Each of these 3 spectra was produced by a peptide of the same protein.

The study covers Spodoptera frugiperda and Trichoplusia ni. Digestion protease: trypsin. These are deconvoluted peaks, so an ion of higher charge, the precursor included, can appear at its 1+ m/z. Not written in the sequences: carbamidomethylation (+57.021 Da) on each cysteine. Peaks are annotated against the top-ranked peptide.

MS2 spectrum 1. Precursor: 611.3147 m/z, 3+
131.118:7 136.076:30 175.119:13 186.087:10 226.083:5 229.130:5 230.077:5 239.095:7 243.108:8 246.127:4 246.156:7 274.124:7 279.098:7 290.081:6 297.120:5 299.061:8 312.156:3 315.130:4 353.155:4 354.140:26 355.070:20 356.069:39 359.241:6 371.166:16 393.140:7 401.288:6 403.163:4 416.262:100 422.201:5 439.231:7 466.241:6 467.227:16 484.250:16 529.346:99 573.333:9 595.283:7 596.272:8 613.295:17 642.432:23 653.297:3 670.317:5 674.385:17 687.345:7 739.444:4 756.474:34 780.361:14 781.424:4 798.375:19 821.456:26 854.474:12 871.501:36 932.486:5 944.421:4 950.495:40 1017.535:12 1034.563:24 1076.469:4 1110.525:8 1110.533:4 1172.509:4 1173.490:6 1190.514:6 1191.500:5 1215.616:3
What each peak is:
416.262 y4
529.346 y5
871.501 y8
756.474 y7
136.076 imm(Y)
354.140 b3-NH3
1034.563 y9
642.432 y6
798.375 b7
613.295 b5
371.166 b3
467.227 b4-NH3
484.250 b4
780.361 b7-H2O
175.119 y1
854.474 y8-NH3
1017.535 y9-NH3
186.087 internal-GQ
243.108 b2
596.272 b5-NH3
246.156 y2
279.098 internal-YD
393.140 internal-YDN
595.283 b5-H2O
359.241 y3
1173.490 b10-NH3
466.241 b4-H2O
1190.514 b10
226.083 b2-NH3
229.130 y2-NH3
670.317 b6
230.077 internal-DN
297.120 internal-EGQ-H2O
1076.469 b9
353.155 b3-H2O
315.130 internal-EGQ
739.444 y7-NH3
1172.509 b10-H2O
Ranking:
* QNQIEGQYDNLLGLAR	high, 99%

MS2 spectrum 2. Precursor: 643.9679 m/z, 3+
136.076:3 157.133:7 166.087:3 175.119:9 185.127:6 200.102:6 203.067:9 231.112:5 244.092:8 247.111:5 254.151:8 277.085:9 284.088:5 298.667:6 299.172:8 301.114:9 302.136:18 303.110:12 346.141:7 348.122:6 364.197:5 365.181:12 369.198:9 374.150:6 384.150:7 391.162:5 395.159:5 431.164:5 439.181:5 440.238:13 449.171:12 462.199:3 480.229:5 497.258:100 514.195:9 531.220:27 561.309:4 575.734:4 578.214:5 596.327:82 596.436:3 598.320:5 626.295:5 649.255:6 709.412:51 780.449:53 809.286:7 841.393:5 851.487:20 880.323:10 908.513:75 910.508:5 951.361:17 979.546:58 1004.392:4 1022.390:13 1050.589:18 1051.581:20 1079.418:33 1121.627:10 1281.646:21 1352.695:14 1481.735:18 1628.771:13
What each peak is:
497.258 y5
596.327 y6
908.513 y10
979.546 y11
780.449 y8
709.412 y7
1079.418 b11
1281.646 y14
851.487 y9
1481.735 y16
1050.589 y12
302.136 b3
951.361 b9
1352.695 y15
1022.390 b10
1628.771 y17
440.238 y4
449.171 b4
880.323 b8
1121.627 y13
277.085 internal-M[Oxidation]E
369.198 y3
203.067 b2
175.119 y1
157.133 internal-AL-CO
809.286 b7
200.102 internal-AAG
185.127 internal-AL
374.150 internal-ACAA
649.255 b6
298.667 y6++
348.122 internal-M[Oxidation]EA
578.214 b5
480.229 y5-NH3
431.164 b4-H2O
247.111 internal-VM[Oxidation]
561.309 y13++
1004.392 b10-H2O
Ranking:
* SDVM[Oxidation]EACAAAGAALVGAGHR	high, 99%

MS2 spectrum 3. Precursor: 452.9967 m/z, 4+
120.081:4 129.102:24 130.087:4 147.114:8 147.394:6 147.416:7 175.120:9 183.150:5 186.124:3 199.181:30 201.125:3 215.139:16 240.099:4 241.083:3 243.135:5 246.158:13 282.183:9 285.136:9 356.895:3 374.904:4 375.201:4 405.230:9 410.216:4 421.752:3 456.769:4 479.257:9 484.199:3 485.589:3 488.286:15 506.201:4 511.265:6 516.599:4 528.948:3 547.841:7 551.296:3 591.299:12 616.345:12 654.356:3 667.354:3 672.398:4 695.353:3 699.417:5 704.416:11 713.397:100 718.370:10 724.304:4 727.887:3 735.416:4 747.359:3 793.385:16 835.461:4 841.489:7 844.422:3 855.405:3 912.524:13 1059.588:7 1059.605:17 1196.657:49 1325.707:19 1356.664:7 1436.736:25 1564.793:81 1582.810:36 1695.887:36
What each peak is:
713.397 y6
1564.793 y13-H2O
1196.657 y10
1582.810 y13
1695.887 y14
199.181 a2
1436.736 y12-NH3
1325.707 y11
215.139 internal-LE-CO
488.286 y4
246.158 y2
912.524 y8
616.345 y5
718.370 y12-H2O++
175.120 y1
285.136 internal-HF
1059.588 y9
841.489 y7
243.135 internal-LE
456.769 y8++
375.201 y3
120.081 imm(F)
654.356 y11-H2O++
Ranking:
* LLEQEHFAKPQIEAR	high, 99%

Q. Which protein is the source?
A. Spectrin alpha chain isoform X1 (LOC113494614, A0A7E5VKL6, Trichoplusia ni).